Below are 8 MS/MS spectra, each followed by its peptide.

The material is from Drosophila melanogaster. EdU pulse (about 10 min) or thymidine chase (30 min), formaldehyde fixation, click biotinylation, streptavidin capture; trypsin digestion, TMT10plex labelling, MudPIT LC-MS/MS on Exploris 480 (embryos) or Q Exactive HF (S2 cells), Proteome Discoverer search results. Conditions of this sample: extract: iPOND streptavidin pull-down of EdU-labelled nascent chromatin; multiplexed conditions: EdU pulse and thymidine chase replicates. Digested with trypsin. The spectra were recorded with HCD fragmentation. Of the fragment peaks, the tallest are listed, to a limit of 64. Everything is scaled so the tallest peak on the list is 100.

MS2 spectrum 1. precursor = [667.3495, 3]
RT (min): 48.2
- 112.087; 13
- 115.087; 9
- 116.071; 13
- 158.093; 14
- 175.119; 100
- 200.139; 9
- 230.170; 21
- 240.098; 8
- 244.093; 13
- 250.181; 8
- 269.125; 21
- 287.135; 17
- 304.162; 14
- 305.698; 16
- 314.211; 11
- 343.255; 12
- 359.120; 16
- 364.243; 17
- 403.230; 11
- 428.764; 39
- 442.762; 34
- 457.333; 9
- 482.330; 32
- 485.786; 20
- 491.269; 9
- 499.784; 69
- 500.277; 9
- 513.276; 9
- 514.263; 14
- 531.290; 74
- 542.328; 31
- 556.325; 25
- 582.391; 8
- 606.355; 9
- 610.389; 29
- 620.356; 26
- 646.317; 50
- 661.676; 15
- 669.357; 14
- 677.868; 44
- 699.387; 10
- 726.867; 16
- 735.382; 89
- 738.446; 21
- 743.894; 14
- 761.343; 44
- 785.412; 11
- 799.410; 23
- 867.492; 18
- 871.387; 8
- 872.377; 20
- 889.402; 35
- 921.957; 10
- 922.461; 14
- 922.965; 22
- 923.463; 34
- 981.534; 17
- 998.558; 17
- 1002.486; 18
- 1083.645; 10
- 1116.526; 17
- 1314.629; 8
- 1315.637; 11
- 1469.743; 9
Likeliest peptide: (+229.16)-LRQQENLQDDQVER
Posterior probability: 99%
Could also be: none
Mods: a TMT 6/10/11-plex tag on the N-terminus
Precursor error: -0.9 ppm
Protein match: DNA polymerase delta catalytic subunit (PolD1, P54358)
Observed mass: 1999.027 Da
Peak annotations:
- 112.087; 13 [immonium R-NH3]
- 115.087; 9 [unassigned]
- 116.071; 13 [unassigned]
- 158.093; 14 [y1-NH3]
- 175.119; 100 [y1]
- 200.139; 9 [unassigned]
- 230.170; 21 [cleaved tag]
- 240.098; 8 [unassigned]
- 244.093; 13 [int(EN)]
- 250.181; 8 [b2++]
- 269.125; 21 [unassigned]
- 287.135; 17 [y2-NH3]
- 304.162; 14 [y2]
- 305.698; 16 [b3-NH3++]
- 314.211; 11 [b3++]
- 343.255; 12 [b1]
- 359.120; 16 [int(QDD)]
- 364.243; 17 [unassigned]
- 403.230; 11 [y3]
- 428.764; 39 [unassigned]
- 442.762; 34 [b5++]
- 457.333; 9 [unassigned]
- 482.330; 32 [b2-NH3]
- 485.786; 20 [unassigned]
- 491.269; 9 [b6-NH3++]
- 499.784; 69 [b6++]
- 500.277; 9 [unassigned]
- 513.276; 9 [y4-H2O]
- 514.263; 14 [y4-NH3]
- 531.290; 74 [y4]
- 542.328; 31 [unassigned]
- 556.325; 25 [b7++]
- 582.391; 8 [unassigned]
- 606.355; 9 [unassigned]
- 610.389; 29 [b3-NH3]
- 620.356; 26 [b8++]
- 646.317; 50 [y5]
- 661.676; 15 [precursor-NH3+++]
- 669.357; 14 [b9-NH3++]
- 677.868; 44 [b9++]
- 699.387; 10 [unassigned]
- 726.867; 16 [b10-NH3++]
- 735.382; 89 [b10++]
- 738.446; 21 [b4-NH3]
- 743.894; 14 [unassigned]
- 761.343; 44 [y6]
- 785.412; 11 [unassigned]
- 799.410; 23 [b11++]
- 867.492; 18 [b5-NH3]
- 871.387; 8 [y7-H2O]
- 872.377; 20 [y7-NH3]
- 889.402; 35 [y7]
- 921.957; 10 [unassigned]
- 922.461; 14 [unassigned]
- 922.965; 22 [unassigned]
- 923.463; 34 [unassigned]
- 981.534; 17 [b6-NH3]
- 998.558; 17 [b6]
- 1002.486; 18 [y8]
- 1083.645; 10 [unassigned]
- 1116.526; 17 [y9]
- 1314.629; 8 [unassigned]
- 1315.637; 11 [unassigned]
- 1469.743; 9 [unassigned]

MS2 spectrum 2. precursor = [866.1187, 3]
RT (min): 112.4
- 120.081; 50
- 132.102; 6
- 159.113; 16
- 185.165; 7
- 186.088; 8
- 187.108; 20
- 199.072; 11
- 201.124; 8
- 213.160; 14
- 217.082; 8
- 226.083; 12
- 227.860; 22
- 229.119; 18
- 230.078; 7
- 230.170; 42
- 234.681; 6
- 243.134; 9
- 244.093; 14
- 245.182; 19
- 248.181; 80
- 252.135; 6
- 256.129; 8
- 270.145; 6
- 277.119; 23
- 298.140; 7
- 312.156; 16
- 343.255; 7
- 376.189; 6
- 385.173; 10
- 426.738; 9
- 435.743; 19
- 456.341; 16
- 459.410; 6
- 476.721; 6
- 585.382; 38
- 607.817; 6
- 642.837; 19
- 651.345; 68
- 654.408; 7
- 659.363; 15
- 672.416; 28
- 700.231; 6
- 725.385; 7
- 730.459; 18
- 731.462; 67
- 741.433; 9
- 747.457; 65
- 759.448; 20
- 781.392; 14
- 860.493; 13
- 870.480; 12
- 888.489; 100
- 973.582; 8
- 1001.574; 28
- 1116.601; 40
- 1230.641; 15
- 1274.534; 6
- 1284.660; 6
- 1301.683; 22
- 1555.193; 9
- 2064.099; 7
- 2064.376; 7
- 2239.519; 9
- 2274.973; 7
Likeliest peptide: (+229.16)-LLESSEIDNAFEVIESVSSSVL
Posterior probability: 99%
Could also be: none
Mods: a TMT 6/10/11-plex tag on the N-terminus
Precursor error: -1.1 ppm
Protein match: Serine palmitoyltransferase 1 (Spt-I, Q6NR46)
Observed mass: 2595.334 Da
Peak annotations:
- 120.081; 50 [immonium F]
- 132.102; 6 [y1]
- 159.113; 16 [unassigned]
- 185.165; 7 [unassigned]
- 186.088; 8 [unassigned]
- 187.108; 20 [unassigned]
- 199.072; 11 [unassigned]
- 201.124; 8 [unassigned]
- 213.160; 14 [y2-H2O]
- 217.082; 8 [unassigned]
- 226.083; 12 [unassigned]
- 227.860; 22 [unassigned]
- 229.119; 18 [unassigned]
- 230.078; 7 [unassigned]
- 230.170; 42 [cleaved tag]
- 234.681; 6 [unassigned]
- 243.134; 9 [unassigned]
- 244.093; 14 [unassigned]
- 245.182; 19 [unassigned]
- 248.181; 80 [unassigned]
- 252.135; 6 [unassigned]
- 256.129; 8 [unassigned]
- 270.145; 6 [unassigned]
- 277.119; 23 [unassigned]
- 298.140; 7 [unassigned]
- 312.156; 16 [unassigned]
- 343.255; 7 [b1]
- 376.189; 6 [int(FEV)]
- 385.173; 10 [unassigned]
- 426.738; 9 [unassigned]
- 435.743; 19 [unassigned]
- 456.341; 16 [b2]
- 459.410; 6 [unassigned]
- 476.721; 6 [unassigned]
- 585.382; 38 [b3]
- 607.817; 6 [unassigned]
- 642.837; 19 [unassigned]
- 651.345; 68 [unassigned]
- 654.408; 7 [b4-H2O]
- 659.363; 15 [unassigned]
- 672.416; 28 [b4]
- 700.231; 6 [unassigned]
- 725.385; 7 [unassigned]
- 730.459; 18 [unassigned]
- 731.462; 67 [unassigned]
- 741.433; 9 [b5-H2O]
- 747.457; 65 [unassigned]
- 759.448; 20 [b5]
- 781.392; 14 [unassigned]
- 860.493; 13 [a6]
- 870.480; 12 [b6-H2O]
- 888.489; 100 [b6]
- 973.582; 8 [a7]
- 1001.574; 28 [b7]
- 1116.601; 40 [b8]
- 1230.641; 15 [b9]
- 1274.534; 6 [unassigned]
- 1284.660; 6 [b10-NH3]
- 1301.683; 22 [b10]
- 1555.193; 9 [unassigned]
- 2064.099; 7 [unassigned]
- 2064.376; 7 [unassigned]
- 2239.519; 9 [unassigned]
- 2274.973; 7 [unassigned]

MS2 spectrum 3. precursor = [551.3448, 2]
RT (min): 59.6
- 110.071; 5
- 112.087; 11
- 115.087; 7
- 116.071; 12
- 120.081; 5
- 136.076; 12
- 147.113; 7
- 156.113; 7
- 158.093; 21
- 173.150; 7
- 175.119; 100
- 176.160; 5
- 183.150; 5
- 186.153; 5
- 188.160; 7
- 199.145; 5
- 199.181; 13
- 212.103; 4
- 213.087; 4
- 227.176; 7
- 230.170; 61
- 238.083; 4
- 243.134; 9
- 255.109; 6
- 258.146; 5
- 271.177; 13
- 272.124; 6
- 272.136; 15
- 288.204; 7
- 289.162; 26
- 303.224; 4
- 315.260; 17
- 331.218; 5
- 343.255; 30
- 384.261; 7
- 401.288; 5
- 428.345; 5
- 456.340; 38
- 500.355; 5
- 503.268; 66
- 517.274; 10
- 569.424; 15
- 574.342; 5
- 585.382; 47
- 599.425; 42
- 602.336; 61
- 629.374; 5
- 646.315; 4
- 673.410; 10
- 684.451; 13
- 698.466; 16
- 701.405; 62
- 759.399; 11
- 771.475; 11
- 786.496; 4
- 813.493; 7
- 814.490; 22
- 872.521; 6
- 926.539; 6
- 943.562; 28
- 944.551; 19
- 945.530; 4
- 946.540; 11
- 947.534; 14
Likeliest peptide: (+229.16)-TGDVVLIR
Posterior probability: 99%
Could also be: none
Mods: a TMT 6/10/11-plex tag on the N-terminus
Precursor error: -0.5 ppm
Protein match: GEO07594p1 (mRpS17, Q9W199)
Observed mass: 1100.675 Da
Peak annotations:
- 110.071; 5 [unassigned]
- 112.087; 11 [immonium R-NH3]
- 115.087; 7 [unassigned]
- 116.071; 12 [unassigned]
- 120.081; 5 [unassigned]
- 136.076; 12 [unassigned]
- 147.113; 7 [unassigned]
- 156.113; 7 [unassigned]
- 158.093; 21 [y1-NH3]
- 173.150; 7 [unassigned]
- 175.119; 100 [y1]
- 176.160; 5 [unassigned]
- 183.150; 5 [unassigned]
- 186.153; 5 [unassigned]
- 188.160; 7 [unassigned]
- 199.145; 5 [int(VV)]
- 199.181; 13 [int(LI-CO)]
- 212.103; 4 [unassigned]
- 213.087; 4 [unassigned]
- 227.176; 7 [int(LI)]
- 230.170; 61 [cleaved tag]
- 238.083; 4 [unassigned]
- 243.134; 9 [unassigned]
- 255.109; 6 [unassigned]
- 258.146; 5 [unassigned]
- 271.177; 13 [y2-NH3]
- 272.124; 6 [int(GDV)]
- 272.136; 15 [unassigned]
- 288.204; 7 [y2]
- 289.162; 26 [unassigned]
- 303.224; 4 [a1]
- 315.260; 17 [unassigned]
- 331.218; 5 [b1]
- 343.255; 30 [unassigned]
- 384.261; 7 [y3-NH3]
- 401.288; 5 [y3]
- 428.345; 5 [unassigned]
- 456.340; 38 [unassigned]
- 500.355; 5 [y4]
- 503.268; 66 [b3]
- 517.274; 10 [unassigned]
- 569.424; 15 [unassigned]
- 574.342; 5 [a4]
- 585.382; 47 [unassigned]
- 599.425; 42 [y5]
- 602.336; 61 [b4]
- 629.374; 5 [unassigned]
- 646.315; 4 [unassigned]
- 673.410; 10 [a5]
- 684.451; 13 [unassigned]
- 698.466; 16 [unassigned]
- 701.405; 62 [b5]
- 759.399; 11 [unassigned]
- 771.475; 11 [y7]
- 786.496; 4 [a6]
- 813.493; 7 [unassigned]
- 814.490; 22 [b6]
- 872.521; 6 [unassigned]
- 926.539; 6 [unassigned]
- 943.562; 28 [unassigned]
- 944.551; 19 [unassigned]
- 945.530; 4 [unassigned]
- 946.540; 11 [unassigned]
- 947.534; 14 [unassigned]

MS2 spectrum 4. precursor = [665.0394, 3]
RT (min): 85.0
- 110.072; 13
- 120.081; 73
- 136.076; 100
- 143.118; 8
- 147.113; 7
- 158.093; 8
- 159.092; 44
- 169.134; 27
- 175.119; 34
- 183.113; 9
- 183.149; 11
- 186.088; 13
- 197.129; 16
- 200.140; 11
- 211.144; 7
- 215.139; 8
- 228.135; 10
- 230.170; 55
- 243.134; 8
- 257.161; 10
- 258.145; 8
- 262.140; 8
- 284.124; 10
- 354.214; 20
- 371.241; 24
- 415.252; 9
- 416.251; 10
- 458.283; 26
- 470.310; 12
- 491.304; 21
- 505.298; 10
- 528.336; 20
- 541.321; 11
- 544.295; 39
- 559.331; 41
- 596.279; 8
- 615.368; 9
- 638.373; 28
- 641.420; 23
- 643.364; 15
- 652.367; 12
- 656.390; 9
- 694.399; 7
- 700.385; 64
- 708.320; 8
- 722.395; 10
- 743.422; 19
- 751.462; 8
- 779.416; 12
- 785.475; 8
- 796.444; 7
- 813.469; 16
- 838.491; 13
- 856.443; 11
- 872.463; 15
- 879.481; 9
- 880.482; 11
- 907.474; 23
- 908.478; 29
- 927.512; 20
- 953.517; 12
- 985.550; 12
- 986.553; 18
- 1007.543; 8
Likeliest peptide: (+229.16)-EANVGINIDSLFK(+229.16)D
Posterior probability: 99%
Could also be: none
Mods: a TMT 6/10/11-plex tag on the N-terminus and a TMT 6/10/11-plex tag on K13
Precursor error: +1.5 ppm
Protein match: Small ribosomal subunit protein mS23 (mRpS23, Q8IP62)
Observed mass: 1992.096 Da
Peak annotations:
- 110.072; 13 [unassigned]
- 120.081; 73 [immonium F]
- 136.076; 100 [unassigned]
- 143.118; 8 [unassigned]
- 147.113; 7 [unassigned]
- 158.093; 8 [unassigned]
- 159.092; 44 [unassigned]
- 169.134; 27 [unassigned]
- 175.119; 34 [unassigned]
- 183.113; 9 [unassigned]
- 183.149; 11 [unassigned]
- 186.088; 13 [unassigned]
- 197.129; 16 [unassigned]
- 200.140; 11 [unassigned]
- 211.144; 7 [unassigned]
- 215.139; 8 [unassigned]
- 228.135; 10 [unassigned]
- 230.170; 55 [cleaved tag]
- 243.134; 8 [unassigned]
- 257.161; 10 [unassigned]
- 258.145; 8 [unassigned]
- 262.140; 8 [unassigned]
- 284.124; 10 [unassigned]
- 354.214; 20 [unassigned]
- 371.241; 24 [unassigned]
- 415.252; 9 [unassigned]
- 416.251; 10 [unassigned]
- 458.283; 26 [unassigned]
- 470.310; 12 [unassigned]
- 491.304; 21 [y2]
- 505.298; 10 [unassigned]
- 528.336; 20 [unassigned]
- 541.321; 11 [unassigned]
- 544.295; 39 [b3]
- 559.331; 41 [unassigned]
- 596.279; 8 [unassigned]
- 615.368; 9 [a4]
- 638.373; 28 [y3]
- 641.420; 23 [unassigned]
- 643.364; 15 [b4]
- 652.367; 12 [unassigned]
- 656.390; 9 [unassigned]
- 694.399; 7 [unassigned]
- 700.385; 64 [b5]
- 708.320; 8 [unassigned]
- 722.395; 10 [unassigned]
- 743.422; 19 [unassigned]
- 751.462; 8 [y4]
- 779.416; 12 [unassigned]
- 785.475; 8 [a6]
- 796.444; 7 [b6-NH3]
- 813.469; 16 [b6]
- 838.491; 13 [y5]
- 856.443; 11 [unassigned]
- 872.463; 15 [unassigned]
- 879.481; 9 [unassigned]
- 880.482; 11 [unassigned]
- 907.474; 23 [unassigned]
- 908.478; 29 [unassigned]
- 927.512; 20 [b7]
- 953.517; 12 [y6]
- 985.550; 12 [unassigned]
- 986.553; 18 [unassigned]
- 1007.543; 8 [unassigned]

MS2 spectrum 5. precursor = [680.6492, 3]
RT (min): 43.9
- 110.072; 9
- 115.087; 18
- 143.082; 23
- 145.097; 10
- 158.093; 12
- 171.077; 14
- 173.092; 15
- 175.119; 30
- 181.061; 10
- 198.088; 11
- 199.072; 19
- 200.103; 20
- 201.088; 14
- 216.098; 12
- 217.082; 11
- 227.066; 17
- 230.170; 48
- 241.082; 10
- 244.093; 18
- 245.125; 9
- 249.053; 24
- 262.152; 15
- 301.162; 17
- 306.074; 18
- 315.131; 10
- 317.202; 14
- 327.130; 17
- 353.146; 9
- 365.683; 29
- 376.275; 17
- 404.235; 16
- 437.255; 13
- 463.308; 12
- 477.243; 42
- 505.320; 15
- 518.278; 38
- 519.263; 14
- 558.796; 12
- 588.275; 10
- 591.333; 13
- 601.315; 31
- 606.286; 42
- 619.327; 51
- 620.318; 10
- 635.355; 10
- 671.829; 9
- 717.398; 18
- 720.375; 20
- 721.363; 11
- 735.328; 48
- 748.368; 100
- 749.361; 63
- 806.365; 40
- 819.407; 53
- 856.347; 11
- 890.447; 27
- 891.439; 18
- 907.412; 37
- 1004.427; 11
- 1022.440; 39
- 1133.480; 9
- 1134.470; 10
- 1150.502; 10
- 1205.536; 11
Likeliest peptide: (+229.16)-SSNTEAAQDTAEESQSR
Posterior probability: 99%
Could also be: none
Mods: a TMT 6/10/11-plex tag on the N-terminus
Precursor error: +0.8 ppm
Protein match: Mitochondrial import inner membrane translocase subunit Tim16 (blp, Q9VF08)
Observed mass: 2038.926 Da
Peak annotations:
- 110.072; 9 [unassigned]
- 115.087; 18 [int(AA-CO)]
- 143.082; 23 [int(AA)]
- 145.097; 10 [int(TA-CO)]
- 158.093; 12 [y1-NH3]
- 171.077; 14 [unassigned]
- 173.092; 15 [int(TA)]
- 175.119; 30 [y1]
- 181.061; 10 [unassigned]
- 198.088; 11 [int(NT-H2O)]
- 199.072; 19 [int(DT-H2O)]
- 200.103; 20 [int(AQ)]
- 201.088; 14 [int(EA)]
- 216.098; 12 [int(NT)]
- 217.082; 11 [int(DT)]
- 227.066; 17 [unassigned]
- 230.170; 48 [cleaved tag]
- 241.082; 10 [unassigned]
- 244.093; 18 [int(QD)]
- 245.125; 9 [y2-NH3]
- 249.053; 24 [unassigned]
- 262.152; 15 [y2]
- 301.162; 17 [unassigned]
- 306.074; 18 [unassigned]
- 315.131; 10 [int(AQD)]
- 317.202; 14 [b1]
- 327.130; 17 [unassigned]
- 353.146; 9 [unassigned]
- 365.683; 29 [unassigned]
- 376.275; 17 [unassigned]
- 404.235; 16 [b2]
- 437.255; 13 [unassigned]
- 463.308; 12 [unassigned]
- 477.243; 42 [y4]
- 505.320; 15 [unassigned]
- 518.278; 38 [b3]
- 519.263; 14 [unassigned]
- 558.796; 12 [unassigned]
- 588.275; 10 [y5-H2O]
- 591.333; 13 [a4]
- 601.315; 31 [b4-H2O]
- 606.286; 42 [y5]
- 619.327; 51 [b4]
- 620.318; 10 [unassigned]
- 635.355; 10 [unassigned]
- 671.829; 9 [unassigned]
- 717.398; 18 [unassigned]
- 720.375; 20 [a5]
- 721.363; 11 [unassigned]
- 735.328; 48 [y6]
- 748.368; 100 [b5]
- 749.361; 63 [unassigned]
- 806.365; 40 [y7]
- 819.407; 53 [b6]
- 856.347; 11 [unassigned]
- 890.447; 27 [b7]
- 891.439; 18 [unassigned]
- 907.412; 37 [y8]
- 1004.427; 11 [y9-H2O]
- 1022.440; 39 [y9]
- 1133.480; 9 [y10-NH3]
- 1134.470; 10 [unassigned]
- 1150.502; 10 [y10]
- 1205.536; 11 [unassigned]

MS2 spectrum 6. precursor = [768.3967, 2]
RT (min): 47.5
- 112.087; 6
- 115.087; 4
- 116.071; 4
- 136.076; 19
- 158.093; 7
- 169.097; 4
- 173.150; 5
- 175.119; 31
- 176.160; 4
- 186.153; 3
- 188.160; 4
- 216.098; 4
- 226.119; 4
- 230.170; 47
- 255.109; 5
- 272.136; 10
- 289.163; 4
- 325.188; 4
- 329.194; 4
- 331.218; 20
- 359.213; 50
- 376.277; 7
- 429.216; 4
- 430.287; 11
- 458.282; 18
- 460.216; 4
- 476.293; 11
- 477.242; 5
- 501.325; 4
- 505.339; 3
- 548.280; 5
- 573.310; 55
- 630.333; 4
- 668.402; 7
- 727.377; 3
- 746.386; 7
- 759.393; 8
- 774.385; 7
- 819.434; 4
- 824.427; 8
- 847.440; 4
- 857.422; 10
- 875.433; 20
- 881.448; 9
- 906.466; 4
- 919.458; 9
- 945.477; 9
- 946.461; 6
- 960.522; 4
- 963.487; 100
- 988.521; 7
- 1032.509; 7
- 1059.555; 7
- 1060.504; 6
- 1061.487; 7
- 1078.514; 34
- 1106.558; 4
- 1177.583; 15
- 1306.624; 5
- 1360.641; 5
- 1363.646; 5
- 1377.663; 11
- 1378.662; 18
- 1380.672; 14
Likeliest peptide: (+229.16)-EVDGSGTIASTNR
Posterior probability: 99%
Could also be: none
Mods: a TMT 6/10/11-plex tag on the N-terminus
Precursor error: -0.1 ppm
Protein match: Zinc finger CCCH domain-containing protein 15 homolog (CG8635, Q7JWR9)
Observed mass: 1534.779 Da
Peak annotations:
- 112.087; 6 [immonium R-NH3]
- 115.087; 4 [unassigned]
- 116.071; 4 [unassigned]
- 136.076; 19 [unassigned]
- 158.093; 7 [y1-NH3]
- 169.097; 4 [unassigned]
- 173.150; 5 [unassigned]
- 175.119; 31 [y1]
- 176.160; 4 [unassigned]
- 186.153; 3 [unassigned]
- 188.160; 4 [unassigned]
- 216.098; 4 [int(TN)]
- 226.119; 4 [unassigned]
- 230.170; 47 [cleaved tag]
- 255.109; 5 [unassigned]
- 272.136; 10 [y2-NH3]
- 289.163; 4 [y2]
- 325.188; 4 [unassigned]
- 329.194; 4 [unassigned]
- 331.218; 20 [a1]
- 359.213; 50 [b1]
- 376.277; 7 [unassigned]
- 429.216; 4 [unassigned]
- 430.287; 11 [a2]
- 458.282; 18 [b2]
- 460.216; 4 [y4-NH3]
- 476.293; 11 [unassigned]
- 477.242; 5 [y4]
- 501.325; 4 [unassigned]
- 505.339; 3 [unassigned]
- 548.280; 5 [y5]
- 573.310; 55 [b3]
- 630.333; 4 [b4]
- 668.402; 7 [unassigned]
- 727.377; 3 [unassigned]
- 746.386; 7 [a6]
- 759.393; 8 [precursor-H2O++]
- 774.385; 7 [b6]
- 819.434; 4 [y8]
- 824.427; 8 [unassigned]
- 847.440; 4 [a7]
- 857.422; 10 [b7-H2O]
- 875.433; 20 [b7]
- 881.448; 9 [unassigned]
- 906.466; 4 [y9]
- 919.458; 9 [unassigned]
- 945.477; 9 [y10-H2O]
- 946.461; 6 [y10-NH3]
- 960.522; 4 [a8]
- 963.487; 100 [y10]
- 988.521; 7 [b8]
- 1032.509; 7 [unassigned]
- 1059.555; 7 [b9]
- 1060.504; 6 [y11-H2O]
- 1061.487; 7 [y11-NH3]
- 1078.514; 34 [y11]
- 1106.558; 4 [unassigned]
- 1177.583; 15 [y12]
- 1306.624; 5 [unassigned]
- 1360.641; 5 [unassigned]
- 1363.646; 5 [unassigned]
- 1377.663; 11 [unassigned]
- 1378.662; 18 [unassigned]
- 1380.672; 14 [unassigned]

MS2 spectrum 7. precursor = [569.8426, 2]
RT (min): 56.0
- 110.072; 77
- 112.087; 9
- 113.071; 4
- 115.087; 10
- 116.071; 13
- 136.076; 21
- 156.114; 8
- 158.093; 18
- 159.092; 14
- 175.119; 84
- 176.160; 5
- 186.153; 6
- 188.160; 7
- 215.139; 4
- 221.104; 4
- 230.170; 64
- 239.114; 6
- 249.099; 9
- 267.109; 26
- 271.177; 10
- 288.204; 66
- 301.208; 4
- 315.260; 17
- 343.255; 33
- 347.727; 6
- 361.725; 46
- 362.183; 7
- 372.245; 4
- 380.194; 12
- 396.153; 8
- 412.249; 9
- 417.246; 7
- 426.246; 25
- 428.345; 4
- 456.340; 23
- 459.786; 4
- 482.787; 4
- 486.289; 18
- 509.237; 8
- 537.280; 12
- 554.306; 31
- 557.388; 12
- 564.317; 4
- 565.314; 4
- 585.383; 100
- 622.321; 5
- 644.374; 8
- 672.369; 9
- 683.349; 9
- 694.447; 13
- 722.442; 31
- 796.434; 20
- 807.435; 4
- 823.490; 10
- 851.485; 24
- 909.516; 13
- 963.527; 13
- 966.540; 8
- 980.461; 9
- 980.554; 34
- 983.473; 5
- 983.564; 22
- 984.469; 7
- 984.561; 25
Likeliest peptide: (+229.16)-LLEHELR
Posterior probability: 99%
Could also be: none
Mods: a TMT 6/10/11-plex tag on the N-terminus
Precursor error: -0.2 ppm
Protein match: ATPase family AAA domain-containing protein 3A homolog (bor, Q9VEX6)
Observed mass: 1137.671 Da
Peak annotations:
- 110.072; 77 [immonium H]
- 112.087; 9 [immonium R-NH3]
- 113.071; 4 [unassigned]
- 115.087; 10 [unassigned]
- 116.071; 13 [unassigned]
- 136.076; 21 [unassigned]
- 156.114; 8 [unassigned]
- 158.093; 18 [y1-NH3]
- 159.092; 14 [unassigned]
- 175.119; 84 [y1]
- 176.160; 5 [unassigned]
- 186.153; 6 [unassigned]
- 188.160; 7 [unassigned]
- 215.139; 4 [unassigned]
- 221.104; 4 [unassigned]
- 230.170; 64 [cleaved tag]
- 239.114; 6 [int(EH-CO)]
- 249.099; 9 [int(EH-H2O)]
- 267.109; 26 [int(EH)]
- 271.177; 10 [y2-NH3]
- 288.204; 66 [y2]
- 301.208; 4 [unassigned]
- 315.260; 17 [a1]
- 343.255; 33 [b1]
- 347.727; 6 [unassigned]
- 361.725; 46 [b4++]
- 362.183; 7 [int(LEH-H2O)]
- 372.245; 4 [unassigned]
- 380.194; 12 [int(LEH)]
- 396.153; 8 [int(EHE)]
- 412.249; 9 [unassigned]
- 417.246; 7 [y3]
- 426.246; 25 [b5++]
- 428.345; 4 [a2]
- 456.340; 23 [b2]
- 459.786; 4 [unassigned]
- 482.787; 4 [b6++]
- 486.289; 18 [unassigned]
- 509.237; 8 [int(LEHE)]
- 537.280; 12 [y4-NH3]
- 554.306; 31 [y4]
- 557.388; 12 [a3]
- 564.317; 4 [unassigned]
- 565.314; 4 [unassigned]
- 585.383; 100 [b3]
- 622.321; 5 [unassigned]
- 644.374; 8 [unassigned]
- 672.369; 9 [unassigned]
- 683.349; 9 [y5]
- 694.447; 13 [a4]
- 722.442; 31 [b4]
- 796.434; 20 [y6]
- 807.435; 4 [unassigned]
- 823.490; 10 [a5]
- 851.485; 24 [b5]
- 909.516; 13 [unassigned]
- 963.527; 13 [unassigned]
- 966.540; 8 [unassigned]
- 980.461; 9 [unassigned]
- 980.554; 34 [unassigned]
- 983.473; 5 [unassigned]
- 983.564; 22 [unassigned]
- 984.469; 7 [unassigned]
- 984.561; 25 [unassigned]

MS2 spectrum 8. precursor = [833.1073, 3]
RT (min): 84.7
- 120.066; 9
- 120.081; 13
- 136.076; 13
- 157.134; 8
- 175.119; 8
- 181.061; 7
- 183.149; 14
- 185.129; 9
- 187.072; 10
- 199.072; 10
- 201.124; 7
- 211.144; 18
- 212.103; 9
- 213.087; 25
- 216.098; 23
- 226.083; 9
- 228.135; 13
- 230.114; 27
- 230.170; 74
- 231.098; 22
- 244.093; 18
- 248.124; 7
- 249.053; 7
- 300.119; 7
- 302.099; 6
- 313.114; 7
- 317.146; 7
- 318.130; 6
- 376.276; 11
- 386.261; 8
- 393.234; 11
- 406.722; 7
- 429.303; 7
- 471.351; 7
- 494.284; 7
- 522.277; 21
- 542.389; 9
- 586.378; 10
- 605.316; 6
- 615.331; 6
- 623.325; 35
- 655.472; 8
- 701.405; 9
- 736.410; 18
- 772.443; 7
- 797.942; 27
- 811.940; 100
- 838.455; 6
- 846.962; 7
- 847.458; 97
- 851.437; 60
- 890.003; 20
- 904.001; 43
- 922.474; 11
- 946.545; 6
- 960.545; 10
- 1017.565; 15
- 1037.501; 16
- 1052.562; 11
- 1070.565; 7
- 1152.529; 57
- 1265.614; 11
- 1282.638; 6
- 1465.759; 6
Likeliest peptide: (+229.16)-YETLDADDIK(+229.16)AILNESQT
Posterior probability: 99%
Could also be: none
Mods: a TMT 6/10/11-plex tag on the N-terminus and a TMT 6/10/11-plex tag on K10
Precursor error: -0.0 ppm
Protein match: ATP-dependent zinc metalloprotease YME1L (YME1L, F3YDF1)
Observed mass: 2496.300 Da
Peak annotations:
- 120.066; 9 [y1]
- 120.081; 13 [unassigned]
- 136.076; 13 [immonium Y]
- 157.134; 8 [int(AI-CO)]
- 175.119; 8 [unassigned]
- 181.061; 7 [unassigned]
- 183.149; 14 [unassigned]
- 185.129; 9 [int(AI)]
- 187.072; 10 [int(DA)]
- 199.072; 10 [unassigned]
- 201.124; 7 [unassigned]
- 211.144; 18 [unassigned]
- 212.103; 9 [unassigned]
- 213.087; 25 [unassigned]
- 216.098; 23 [int(SQ)]
- 226.083; 9 [int(NE-H2O)]
- 228.135; 13 [int(LN)]
- 230.114; 27 [y2-H2O]
- 230.170; 74 [cleaved tag]
- 231.098; 22 [y2-NH3]
- 244.093; 18 [int(NE)]
- 248.124; 7 [y2]
- 249.053; 7 [unassigned]
- 300.119; 7 [unassigned]
- 302.099; 6 [int(DAD)]
- 313.114; 7 [unassigned]
- 317.146; 7 [y3-H2O]
- 318.130; 6 [y3-NH3]
- 376.276; 11 [unassigned]
- 386.261; 8 [unassigned]
- 393.234; 11 [b1]
- 406.722; 7 [unassigned]
- 429.303; 7 [int(K(+229.16)A)]
- 471.351; 7 [int(IK(+229.16))]
- 494.284; 7 [a2]
- 522.277; 21 [b2]
- 542.389; 9 [int(IK(+229.16)A)]
- 586.378; 10 [int(DIK(+229.16))]
- 605.316; 6 [b3-H2O]
- 615.331; 6 [unassigned]
- 623.325; 35 [b3]
- 655.472; 8 [int(IK(+229.16)AI)]
- 701.405; 9 [int(DDIK(+229.16))]
- 736.410; 18 [b4]
- 772.443; 7 [unassigned]
- 797.942; 27 [unassigned]
- 811.940; 100 [b10++]
- 838.455; 6 [b11-H2O++]
- 846.962; 7 [unassigned]
- 847.458; 97 [b11++]
- 851.437; 60 [b5]
- 890.003; 20 [unassigned]
- 904.001; 43 [b12++]
- 922.474; 11 [b6]
- 946.545; 6 [unassigned]
- 960.545; 10 [b13++]
- 1017.565; 15 [b14++]
- 1037.501; 16 [b7]
- 1052.562; 11 [unassigned]
- 1070.565; 7 [unassigned]
- 1152.529; 57 [b8]
- 1265.614; 11 [b9]
- 1282.638; 6 [unassigned]
- 1465.759; 6 [unassigned]